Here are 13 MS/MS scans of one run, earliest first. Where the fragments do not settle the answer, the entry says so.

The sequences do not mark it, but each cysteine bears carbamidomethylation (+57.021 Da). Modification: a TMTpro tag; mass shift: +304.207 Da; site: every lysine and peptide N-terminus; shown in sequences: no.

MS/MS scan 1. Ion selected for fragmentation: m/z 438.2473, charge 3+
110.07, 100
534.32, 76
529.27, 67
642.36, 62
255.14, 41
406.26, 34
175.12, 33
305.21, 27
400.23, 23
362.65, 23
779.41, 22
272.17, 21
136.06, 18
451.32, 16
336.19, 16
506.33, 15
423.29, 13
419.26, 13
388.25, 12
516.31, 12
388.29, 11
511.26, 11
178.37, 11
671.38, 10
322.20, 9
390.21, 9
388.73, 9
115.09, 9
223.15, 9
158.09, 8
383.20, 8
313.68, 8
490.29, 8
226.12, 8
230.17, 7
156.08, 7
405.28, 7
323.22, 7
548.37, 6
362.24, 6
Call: TQHIQ(deam)QPR
Probability correct: 98%
Molecular formula: C50[13C]7H94N16[15N]2O17; Error: -1.5 ppm; Bond coverage: 7 of 7; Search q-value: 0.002; Species: Mus musculus; Precursor neutral mass: 1311.720 Da
Fragment assignments:
110.07, 100 imm H
534.32, 76 b(2)
529.27, 67 y(4)
642.36, 62 y(5)
255.14, 41 y(2)-NH3
406.26, 34 b(1)
175.12, 33 y(1)
305.21, 27 whole tag
400.23, 23 y(3)
362.65, 23 n/a
779.41, 22 y(6)
272.17, 21 y(2)
136.06, 18 n/a
451.32, 16 n/a
336.19, 16 b(3)++
506.33, 15 a(2)
423.29, 13 n/a
419.26, 13 n/a
388.25, 12 n/a
516.31, 12 b(2)-H2O
388.29, 11 n/a
511.26, 11 y(4)-H2O
178.37, 11 n/a
671.38, 10 b(3)
322.20, 9 n/a
390.21, 9 y(6)++
388.73, 9 n/a
115.09, 9 n/a
223.15, 9 n/a
158.09, 8 y(1)-NH3
383.20, 8 y(3)-NH3
313.68, 8 n/a
490.29, 8 n/a
226.12, 8 internal-QP
230.17, 7 n/a
156.08, 7 n/a
405.28, 7 n/a
323.22, 7 n/a
548.37, 6 n/a
362.24, 6 n/a

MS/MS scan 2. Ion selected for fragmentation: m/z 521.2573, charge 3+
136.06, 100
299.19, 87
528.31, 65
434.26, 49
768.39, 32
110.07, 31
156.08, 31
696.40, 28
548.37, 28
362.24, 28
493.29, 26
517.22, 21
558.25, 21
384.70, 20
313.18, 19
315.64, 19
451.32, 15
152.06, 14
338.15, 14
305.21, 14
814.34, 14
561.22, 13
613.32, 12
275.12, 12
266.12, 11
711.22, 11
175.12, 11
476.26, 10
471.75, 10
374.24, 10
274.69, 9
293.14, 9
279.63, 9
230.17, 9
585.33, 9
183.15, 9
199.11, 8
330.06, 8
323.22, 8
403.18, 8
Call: GPS(ph)PAPLHQHH
Probability correct: 99%
Molecular formula: C60[13C]7H102N19[15N]2O20P; Error: -1.4 ppm; Bond coverage: 5 of 10; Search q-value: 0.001; Species: Mus musculus; Precursor neutral mass: 1560.750 Da
Fragment assignments:
136.06, 100 n/a
299.19, 87 n/a
528.31, 65 b(3)-H3PO4
434.26, 49 n/a
768.39, 32 y(6)
110.07, 31 imm H
156.08, 31 y(1)
696.40, 28 b(5)-H3PO4
548.37, 28 n/a
362.24, 28 b(1)
493.29, 26 n/a
517.22, 21 n/a
558.25, 21 y(4)
384.70, 20 y(6)++
313.18, 19 n/a
315.64, 19 n/a
451.32, 15 n/a
152.06, 14 n/a
338.15, 14 n/a
305.21, 14 whole tag
814.34, 14 n/a
561.22, 13 n/a
613.32, 12 internal-PLHQH
275.12, 12 y(2)-H2O
266.12, 11 n/a
711.22, 11 n/a
175.12, 11 n/a
476.26, 10 internal-PLHQ
471.75, 10 n/a
374.24, 10 n/a
274.69, 9 n/a
293.14, 9 y(2)
279.63, 9 y(4)++
230.17, 9 n/a
585.33, 9 n/a
183.15, 9 n/a
199.11, 8 n/a
330.06, 8 n/a
323.22, 8 n/a
403.18, 8 y(3)-H2O

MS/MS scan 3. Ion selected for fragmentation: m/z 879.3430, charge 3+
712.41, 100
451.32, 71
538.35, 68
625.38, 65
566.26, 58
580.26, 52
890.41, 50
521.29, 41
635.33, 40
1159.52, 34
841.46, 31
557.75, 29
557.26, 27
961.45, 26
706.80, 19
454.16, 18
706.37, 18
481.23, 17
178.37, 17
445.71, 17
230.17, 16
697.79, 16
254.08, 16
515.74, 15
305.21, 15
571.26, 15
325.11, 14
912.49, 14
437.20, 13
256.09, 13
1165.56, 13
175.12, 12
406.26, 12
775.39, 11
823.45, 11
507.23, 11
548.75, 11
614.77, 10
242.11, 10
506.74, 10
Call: TDNAS(ph)DASES(ph)S(ph)DAESSSK
Probability correct: 40%
Alternatives: TDNAS(ph)DAS(ph)ES(ph)SDAESSSK, probability 30%; TDNAS(ph)DAS(ph)ESS(ph)DAESSSK, probability 25%
The peaks do not settle the modification site.
Species: Mus musculus; Precursor neutral mass: 2635.007 Da
Fragment assignments (top candidate):
712.41, 100 y(4)
451.32, 71 y(1)
538.35, 68 y(2)
625.38, 65 y(3)
566.26, 58 n/a
580.26, 52 n/a
890.41, 50 b(6)-H3PO4
521.29, 41 b(2)
635.33, 40 b(3)
1159.52, 34 n/a
841.46, 31 y(5)
557.75, 29 n/a
557.26, 27 n/a
961.45, 26 b(7)-H3PO4
706.80, 19 n/a
454.16, 18 n/a
706.37, 18 b(4)
481.23, 17 n/a
178.37, 17 n/a
445.71, 17 n/a
230.17, 16 n/a
697.79, 16 n/a
254.08, 16 n/a
515.74, 15 n/a
305.21, 15 whole tag
571.26, 15 n/a
325.11, 14 n/a
912.49, 14 y(6)
437.20, 13 n/a
256.09, 13 n/a
1165.56, 13 n/a
175.12, 12 n/a
406.26, 12 b(1)
775.39, 11 b(5)-H3PO4
823.45, 11 y(5)-H2O
507.23, 11 n/a
548.75, 11 n/a
614.77, 10 n/a
242.11, 10 n/a
506.74, 10 n/a

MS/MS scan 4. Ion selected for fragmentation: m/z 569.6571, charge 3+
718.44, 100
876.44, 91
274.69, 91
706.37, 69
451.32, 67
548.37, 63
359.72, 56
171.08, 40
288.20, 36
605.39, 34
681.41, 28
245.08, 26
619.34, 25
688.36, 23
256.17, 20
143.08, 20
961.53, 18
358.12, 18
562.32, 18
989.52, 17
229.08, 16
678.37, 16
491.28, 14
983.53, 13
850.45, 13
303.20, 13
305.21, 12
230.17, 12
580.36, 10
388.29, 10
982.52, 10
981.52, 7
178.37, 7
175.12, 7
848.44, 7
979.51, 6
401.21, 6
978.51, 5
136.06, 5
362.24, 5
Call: GEAGSP(ox)GIP(ox)GPK
Probability correct: 75%
Alternatives: none of these, probability 25%
Precursor neutral mass: 1705.949 Da
Fragment assignments:
718.44, 100 y(4)
876.44, 91 b(7)
274.69, 91 y(2)++
706.37, 69 b(5)
451.32, 67 y(1)
548.37, 63 y(2)
359.72, 56 y(4)++
171.08, 40 internal-P(ox)G
288.20, 36 n/a
605.39, 34 y(3)
681.41, 28 n/a
245.08, 26 n/a
619.34, 25 b(4)
688.36, 23 b(5)-H2O
256.17, 20 n/a
143.08, 20 internal-P(ox)G-CO
961.53, 18 a(8)
358.12, 18 n/a
562.32, 18 b(3)
989.52, 17 b(8)
229.08, 16 n/a
678.37, 16 a(5)
491.28, 14 b(2)
983.53, 13 n/a
850.45, 13 n/a
303.20, 13 y(3)++
305.21, 12 whole tag
230.17, 12 n/a
580.36, 10 n/a
388.29, 10 n/a
982.52, 10 n/a
981.52, 7 n/a
178.37, 7 n/a
175.12, 7 n/a
848.44, 7 a(7)
979.51, 6 n/a
401.21, 6 n/a
978.51, 5 n/a
136.06, 5 n/a
362.24, 5 b(1)

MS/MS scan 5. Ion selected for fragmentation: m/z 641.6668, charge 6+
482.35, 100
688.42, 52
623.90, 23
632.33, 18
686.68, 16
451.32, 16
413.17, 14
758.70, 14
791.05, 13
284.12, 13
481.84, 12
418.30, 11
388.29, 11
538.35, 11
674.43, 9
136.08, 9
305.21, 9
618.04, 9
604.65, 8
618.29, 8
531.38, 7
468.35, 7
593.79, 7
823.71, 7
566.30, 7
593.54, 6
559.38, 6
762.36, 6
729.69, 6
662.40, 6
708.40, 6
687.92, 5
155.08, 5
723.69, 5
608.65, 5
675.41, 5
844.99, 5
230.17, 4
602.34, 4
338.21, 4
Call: LLKPGEEPSEY(ph)TDEEDTKDHSK at M+1
Probability correct: 80%
Alternatives: LLKPGEEPSEYT(ph)DEEDTKDHSK at M+1, probability 10%
The peaks do not settle the modification site.
Species: Mus musculus; Precursor neutral mass: 3843.957 Da (M+1 peak)
Fragment assignments (top candidate):
482.35, 100 b(3)++
688.42, 52 b(7)++
623.90, 23 b(6)++
632.33, 18 n/a
686.68, 16 n/a
451.32, 16 y(1)
413.17, 14 internal-PGEE
758.70, 14 n/a
791.05, 13 n/a
284.12, 13 internal-PGE
481.84, 12 n/a
418.30, 11 b(1)
388.29, 11 n/a
538.35, 11 y(2)
674.43, 9 n/a
136.08, 9 imm Y
305.21, 9 whole tag
618.04, 9 n/a
604.65, 8 y(10)+++
618.29, 8 n/a
531.38, 7 b(2)
468.35, 7 n/a
593.79, 7 n/a
823.71, 7 y(15)+++
566.30, 7 y(9)+++
593.54, 6 n/a
559.38, 6 b(5)++
762.36, 6 n/a
729.69, 6 n/a
662.40, 6 y(6)++
708.40, 6 n/a
687.92, 5 n/a
155.08, 5 internal-PG
723.69, 5 n/a
608.65, 5 n/a
675.41, 5 y(3)
844.99, 5 b(10)++
230.17, 4 n/a
602.34, 4 n/a
338.21, 4 y(3)++

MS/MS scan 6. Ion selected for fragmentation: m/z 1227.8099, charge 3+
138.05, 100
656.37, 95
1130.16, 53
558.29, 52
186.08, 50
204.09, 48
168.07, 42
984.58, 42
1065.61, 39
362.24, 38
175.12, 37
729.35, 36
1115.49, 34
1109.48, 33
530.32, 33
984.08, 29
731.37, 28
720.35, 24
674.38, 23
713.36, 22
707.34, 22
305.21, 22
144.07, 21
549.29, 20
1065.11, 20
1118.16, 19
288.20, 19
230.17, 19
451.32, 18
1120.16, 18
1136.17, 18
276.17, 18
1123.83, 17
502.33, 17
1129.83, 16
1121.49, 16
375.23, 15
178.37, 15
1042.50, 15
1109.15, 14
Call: GPAGS(ph)PCEEGDDVEEDGTS(ph)DLRDEASS(ph)VTR
Probability correct: 35%
Alternatives: GPAGS(ph)PCEEGDDVEEDGT(ph)SDLRDEASS(ph)VTR, probability 20%; GPAGS(ph)PCEEGDDVEEDGTS(ph)DLRDEAS(ph)SVTR, probability 15%; GPAGS(ph)PCEEGDDVEEDGT(ph)SDLRDEAS(ph)SVTR, probability 10%; none of these, probability 20%
The peaks do not settle the modification site.
Species: Mus musculus; Precursor neutral mass: 3680.408 Da
Fragment assignments (top candidate):
138.05, 100 n/a
656.37, 95 b(5)-H3PO4
1130.16, 53 n/a
558.29, 52 y(10)-H3PO4++
186.08, 50 n/a
204.09, 48 n/a
168.07, 42 n/a
984.58, 42 n/a
1065.61, 39 n/a
362.24, 38 b(1)
175.12, 37 y(1)
729.35, 36 n/a
1115.49, 34 n/a
1109.48, 33 n/a
530.32, 33 b(3)
984.08, 29 n/a
731.37, 28 y(7)-H3PO4
720.35, 24 n/a
674.38, 23 n/a
713.36, 22 n/a
707.34, 22 n/a
305.21, 22 whole tag
144.07, 21 n/a
549.29, 20 n/a
1065.11, 20 n/a
1118.16, 19 n/a
288.20, 19 n/a
230.17, 19 n/a
451.32, 18 n/a
1120.16, 18 n/a
1136.17, 18 n/a
276.17, 18 y(2)
1123.83, 17 n/a
502.33, 17 a(3)
1129.83, 16 n/a
1121.49, 16 n/a
375.23, 15 y(3)
178.37, 15 n/a
1042.50, 15 b(8)-H3PO4
1109.15, 14 n/a

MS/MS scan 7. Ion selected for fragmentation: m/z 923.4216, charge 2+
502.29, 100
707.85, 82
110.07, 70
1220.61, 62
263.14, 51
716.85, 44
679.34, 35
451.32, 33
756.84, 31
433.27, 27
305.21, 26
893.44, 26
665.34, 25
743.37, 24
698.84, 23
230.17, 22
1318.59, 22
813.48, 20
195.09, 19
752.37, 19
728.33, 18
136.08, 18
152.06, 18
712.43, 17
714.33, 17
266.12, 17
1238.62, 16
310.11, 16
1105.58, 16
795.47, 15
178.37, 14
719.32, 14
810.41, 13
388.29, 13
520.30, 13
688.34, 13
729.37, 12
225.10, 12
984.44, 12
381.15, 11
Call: QS(ph)PLTYEDHGAPF
Probability correct: 98%
Molecular formula: C74[13C]7H118N17[15N]2O28P; Error: -1.1 ppm; Bond coverage: 6 of 12; Species: Mus musculus; Precursor neutral mass: 1844.829 Da
Fragment assignments:
502.29, 100 b(2)-H3PO4
707.85, 82 b(10)-H3PO4++
110.07, 70 imm H
1220.61, 62 b(8)-H3PO4
263.14, 51 y(2)
716.85, 44 n/a
679.34, 35 b(9)-H3PO4++
451.32, 33 n/a
756.84, 31 b(10)++
433.27, 27 b(1)
305.21, 26 whole tag
893.44, 26 b(5)-H2O
665.34, 25 n/a
743.37, 24 b(11)-H3PO4++
698.84, 23 n/a
230.17, 22 n/a
1318.59, 22 b(8)
813.48, 20 b(5)-H3PO4
195.09, 19 internal-HG
752.37, 19 n/a
728.33, 18 b(9)++
136.08, 18 imm Y
152.06, 18 n/a
712.43, 17 b(4)-H3PO4
714.33, 17 n/a
266.12, 17 internal-HGA
1238.62, 16 n/a
310.11, 16 internal-DHG
1105.58, 16 b(7)-H3PO4
795.47, 15 n/a
178.37, 14 n/a
719.32, 14 b(9)-H2O++
810.41, 13 b(4)
388.29, 13 n/a
520.30, 13 n/a
688.34, 13 n/a
729.37, 12 n/a
225.10, 12 n/a
984.44, 12 n/a
381.15, 11 internal-DHGA

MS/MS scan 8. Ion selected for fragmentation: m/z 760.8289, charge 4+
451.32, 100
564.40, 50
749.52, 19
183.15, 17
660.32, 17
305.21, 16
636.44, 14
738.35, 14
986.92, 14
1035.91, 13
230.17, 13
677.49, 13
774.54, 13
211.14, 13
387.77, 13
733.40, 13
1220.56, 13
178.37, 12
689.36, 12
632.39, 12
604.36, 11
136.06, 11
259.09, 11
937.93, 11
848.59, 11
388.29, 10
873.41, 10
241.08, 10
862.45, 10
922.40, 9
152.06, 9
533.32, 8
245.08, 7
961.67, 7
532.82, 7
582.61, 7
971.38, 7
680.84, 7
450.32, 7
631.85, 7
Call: KES(ph)ES(ph)EDS(ph)S(ph)DDEPLIK
Probability correct: 85%
Alternatives: none of these, probability 15%
Molecular formula: C97[13C]21H197N21[15N]6O56P4; Error: -0.3 ppm; Bond coverage: 4 of 15; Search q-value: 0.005; Species: Mus musculus; Precursor neutral mass: 3039.286 Da
Fragment assignments:
451.32, 100 y(1)
564.40, 50 y(2)
749.52, 19 n/a
183.15, 17 n/a
660.32, 17 n/a
305.21, 16 whole tag
636.44, 14 n/a
738.35, 14 b(7)-H3PO4++
986.92, 14 n/a
1035.91, 13 n/a
230.17, 13 n/a
677.49, 13 y(3)
774.54, 13 y(4)
211.14, 13 n/a
387.77, 13 y(4)++
733.40, 13 n/a
1220.56, 13 n/a
178.37, 12 n/a
689.36, 12 n/a
632.39, 12 n/a
604.36, 11 n/a
136.06, 11 n/a
259.09, 11 n/a
937.93, 11 n/a
848.59, 11 n/a
388.29, 10 n/a
873.41, 10 n/a
241.08, 10 n/a
862.45, 10 n/a
922.40, 9 n/a
152.06, 9 n/a
533.32, 8 n/a
245.08, 7 n/a
961.67, 7 n/a
532.82, 7 b(4)-H3PO4++
582.61, 7 n/a
971.38, 7 n/a
680.84, 7 b(6)-H3PO4++
450.32, 7 n/a
631.85, 7 n/a

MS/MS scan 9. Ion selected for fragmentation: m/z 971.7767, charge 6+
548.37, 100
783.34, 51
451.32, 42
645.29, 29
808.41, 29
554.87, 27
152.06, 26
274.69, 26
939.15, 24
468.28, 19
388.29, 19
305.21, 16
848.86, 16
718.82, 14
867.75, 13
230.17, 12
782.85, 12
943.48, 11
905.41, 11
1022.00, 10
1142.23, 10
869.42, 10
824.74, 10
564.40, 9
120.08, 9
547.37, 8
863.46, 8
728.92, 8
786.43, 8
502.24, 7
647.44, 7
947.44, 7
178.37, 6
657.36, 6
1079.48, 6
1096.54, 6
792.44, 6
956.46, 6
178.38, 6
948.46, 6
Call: SQHSSGN(deam)GNDFEMIT(ph)KEELEQQTDGDCDEEDDDKDGEVPK
Probability correct: 85%
Alternatives: none of these, probability 15%
Molecular formula: C212[13C]28H375N54[15N]8O98PS2; Error: +0.3 ppm; Bond coverage: 11 of 39; Species: Mus musculus; Precursor neutral mass: 5824.617 Da
Fragment assignments:
548.37, 100 y(2)
783.34, 51 b(12)++
451.32, 42 y(1)
645.29, 29 b(10)++
808.41, 29 n/a
554.87, 27 n/a
152.06, 26 n/a
274.69, 26 y(2)++
939.15, 24 n/a
468.28, 19 n/a
388.29, 19 n/a
305.21, 16 whole tag
848.86, 16 b(13)++
718.82, 14 b(11)++
867.75, 13 n/a
230.17, 12 n/a
782.85, 12 n/a
943.48, 11 n/a
905.41, 11 b(14)++
1022.00, 10 n/a
1142.23, 10 n/a
869.42, 10 n/a
824.74, 10 n/a
564.40, 9 n/a
120.08, 9 imm F
547.37, 8 n/a
863.46, 8 y(10)++
728.92, 8 n/a
786.43, 8 n/a
502.24, 7 b(7)++
647.44, 7 y(3)
947.44, 7 n/a
178.37, 6 n/a
657.36, 6 b(3)
1079.48, 6 n/a
1096.54, 6 n/a
792.44, 6 n/a
956.46, 6 n/a
178.38, 6 n/a
948.46, 6 n/a

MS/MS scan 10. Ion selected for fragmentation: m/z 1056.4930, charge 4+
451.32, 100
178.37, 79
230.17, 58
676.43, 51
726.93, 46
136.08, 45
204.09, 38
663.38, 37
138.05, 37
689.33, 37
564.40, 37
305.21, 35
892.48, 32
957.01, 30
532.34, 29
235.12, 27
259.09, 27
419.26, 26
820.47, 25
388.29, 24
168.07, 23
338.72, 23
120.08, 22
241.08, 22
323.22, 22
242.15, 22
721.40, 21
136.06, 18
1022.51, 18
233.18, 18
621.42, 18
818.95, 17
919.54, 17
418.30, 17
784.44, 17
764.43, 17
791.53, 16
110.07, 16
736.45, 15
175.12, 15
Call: NIMTQQKDS(ph)FEMEEVQSTEGEAPHVPATCQL
Probability correct: 85%
Alternatives: none of these, probability 15%
Molecular formula: C163[13C]14H283N42[15N]4O64PS3; Error: -3.0 ppm; Bond coverage: 9 of 30; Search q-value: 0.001; Species: Mus musculus; Precursor neutral mass: 4221.943 Da
Fragment assignments:
451.32, 100 n/a
178.37, 79 n/a
230.17, 58 n/a
676.43, 51 n/a
726.93, 46 b(7)++
136.08, 45 n/a
204.09, 38 n/a
663.38, 37 b(3)
138.05, 37 n/a
689.33, 37 y(6)
564.40, 37 n/a
305.21, 35 whole tag
892.48, 32 b(5)
957.01, 30 b(11)-H3PO4++
532.34, 29 b(2)
235.12, 27 n/a
259.09, 27 n/a
419.26, 26 b(1)
820.47, 25 n/a
388.29, 24 n/a
168.07, 23 n/a
338.72, 23 n/a
120.08, 22 imm F
241.08, 22 n/a
323.22, 22 n/a
242.15, 22 y(2)-H2O
721.40, 21 n/a
136.06, 18 n/a
1022.51, 18 y(9)
233.18, 18 n/a
621.42, 18 n/a
818.95, 17 b(9)-H3PO4++
919.54, 17 n/a
418.30, 17 n/a
784.44, 17 b(8)++
764.43, 17 b(4)
791.53, 16 n/a
110.07, 16 imm H
736.45, 15 n/a
175.12, 15 n/a

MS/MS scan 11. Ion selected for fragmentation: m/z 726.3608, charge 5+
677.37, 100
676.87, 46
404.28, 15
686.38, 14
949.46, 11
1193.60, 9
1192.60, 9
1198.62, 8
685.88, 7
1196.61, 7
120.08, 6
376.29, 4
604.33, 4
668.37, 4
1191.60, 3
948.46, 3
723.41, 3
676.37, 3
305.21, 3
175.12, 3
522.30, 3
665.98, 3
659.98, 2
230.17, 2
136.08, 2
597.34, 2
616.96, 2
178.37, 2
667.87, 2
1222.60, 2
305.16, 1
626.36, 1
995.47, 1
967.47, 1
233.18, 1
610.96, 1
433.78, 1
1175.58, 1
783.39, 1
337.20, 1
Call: SET(ph)PPVPPPPPYLANYPGFPEN(deam)GTPGPPISR
Probability correct: 60%
Alternatives: none of these, probability 40%
Precursor neutral mass: 3626.768 Da
Fragment assignments:
677.37, 100 n/a
676.87, 46 n/a
404.28, 15 n/a
686.38, 14 n/a
949.46, 11 n/a
1193.60, 9 n/a
1192.60, 9 n/a
1198.62, 8 n/a
685.88, 7 n/a
1196.61, 7 n/a
120.08, 6 imm F
376.29, 4 n/a
604.33, 4 b(3)-H3PO4
668.37, 4 n/a
1191.60, 3 n/a
948.46, 3 n/a
723.41, 3 y(7)
676.37, 3 n/a
305.21, 3 whole tag
175.12, 3 y(1)
522.30, 3 n/a
665.98, 3 n/a
659.98, 2 n/a
230.17, 2 n/a
136.08, 2 imm Y
597.34, 2 n/a
616.96, 2 n/a
178.37, 2 n/a
667.87, 2 n/a
1222.60, 2 y(12)
305.16, 1 n/a
626.36, 1 y(6)
995.47, 1 b(6)
967.47, 1 n/a
233.18, 1 n/a
610.96, 1 n/a
433.78, 1 n/a
1175.58, 1 n/a
783.39, 1 n/a
337.20, 1 n/a

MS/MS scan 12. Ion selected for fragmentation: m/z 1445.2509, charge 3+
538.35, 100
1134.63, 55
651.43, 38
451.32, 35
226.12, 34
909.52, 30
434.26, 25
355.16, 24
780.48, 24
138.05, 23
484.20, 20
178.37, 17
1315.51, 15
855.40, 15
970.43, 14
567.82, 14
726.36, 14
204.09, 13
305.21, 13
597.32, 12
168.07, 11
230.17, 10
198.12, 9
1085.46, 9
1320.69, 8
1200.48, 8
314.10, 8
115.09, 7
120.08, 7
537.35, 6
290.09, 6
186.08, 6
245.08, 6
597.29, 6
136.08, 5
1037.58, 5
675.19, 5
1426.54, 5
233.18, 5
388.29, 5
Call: EYEEDDDDEYDS(ph)EMDDFIEDEGEPQEEISK at M+1
Probability correct: 75%
Alternatives: EYEEDDDDEY(ph)DSEMDDFIEDEGEPQEEISK at M+1, probability 20%
The peaks do not settle the modification site.
Species: Mus musculus; Precursor neutral mass: 4332.731 Da (M+1 peak)
Fragment assignments (top candidate):
538.35, 100 y(2)
1134.63, 55 y(7)
651.43, 38 y(3)
451.32, 35 y(1)
226.12, 34 internal-PQ
909.52, 30 y(5)
434.26, 25 b(1)
355.16, 24 internal-EPQ
780.48, 24 y(4)
138.05, 23 n/a
484.20, 20 internal-EPQE
178.37, 17 n/a
1315.51, 15 b(8)
855.40, 15 b(4)
970.43, 14 b(5)
567.82, 14 y(7)++
726.36, 14 b(3)
204.09, 13 n/a
305.21, 13 whole tag
597.32, 12 b(2)
168.07, 11 n/a
230.17, 10 n/a
198.12, 9 internal-PQ-CO
1085.46, 9 b(6)
1320.69, 8 y(9)
1200.48, 8 b(7)
314.10, 8 n/a
115.09, 7 n/a
120.08, 7 imm F
537.35, 6 n/a
290.09, 6 n/a
186.08, 6 n/a
245.08, 6 internal-ED
597.29, 6 internal-PQEEI
136.08, 5 imm Y
1037.58, 5 y(6)
675.19, 5 n/a
1426.54, 5 b(9)-H2O
233.18, 5 n/a
388.29, 5 n/a

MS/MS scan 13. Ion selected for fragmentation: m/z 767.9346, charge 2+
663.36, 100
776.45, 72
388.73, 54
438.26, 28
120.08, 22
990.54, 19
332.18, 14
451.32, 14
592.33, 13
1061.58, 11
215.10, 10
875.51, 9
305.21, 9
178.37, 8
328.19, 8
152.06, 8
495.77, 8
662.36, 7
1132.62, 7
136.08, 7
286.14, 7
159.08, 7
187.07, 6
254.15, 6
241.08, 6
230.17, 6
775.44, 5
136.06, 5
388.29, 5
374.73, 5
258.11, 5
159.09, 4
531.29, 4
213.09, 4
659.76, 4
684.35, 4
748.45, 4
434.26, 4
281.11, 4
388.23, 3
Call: TGEAIVDAALSAL
Probability correct: 99%
Molecular formula: C61[13C]7H116N14[15N]2O23; Error: -1.8 ppm; Bond coverage: 7 of 12; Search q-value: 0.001; Species: Mus musculus; Precursor neutral mass: 1533.855 Da
Fragment assignments:
663.36, 100 b(4)
776.45, 72 b(5)
388.73, 54 n/a
438.26, 28 n/a
120.08, 22 n/a
990.54, 19 b(7)
332.18, 14 n/a
451.32, 14 n/a
592.33, 13 b(3)
1061.58, 11 b(8)
215.10, 10 internal-VD
875.51, 9 b(6)
305.21, 9 whole tag
178.37, 8 n/a
328.19, 8 internal-IVD
152.06, 8 n/a
495.77, 8 n/a
662.36, 7 n/a
1132.62, 7 b(9)
136.08, 7 n/a
286.14, 7 internal-VDA
159.08, 7 internal-SA
187.07, 6 internal-GE
254.15, 6 n/a
241.08, 6 n/a
230.17, 6 n/a
775.44, 5 n/a
136.06, 5 n/a
388.29, 5 n/a
374.73, 5 n/a
258.11, 5 internal-GEA
159.09, 4 n/a
531.29, 4 n/a
213.09, 4 n/a
659.76, 4 n/a
684.35, 4 n/a
748.45, 4 a(5)
434.26, 4 n/a
281.11, 4 n/a
388.23, 3 n/a

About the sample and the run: The sample was obtained from Mus musculus. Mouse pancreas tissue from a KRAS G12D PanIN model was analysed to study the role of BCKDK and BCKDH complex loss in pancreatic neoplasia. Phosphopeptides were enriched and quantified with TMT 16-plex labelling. Pancreas ground under liquid nitrogen, lysed with SDC, S-trap tryptic digestion, TMTpro 16-plex labelling, Fe-NTA phosphopeptide enrichment, nanoLC Orbitrap Fusion Lumos with FAIMS, DDA hrMS2. Proteins were digested with trypsin. Fragment spectra were generated by HCD and measured on Orbitrap Fusion Lumos.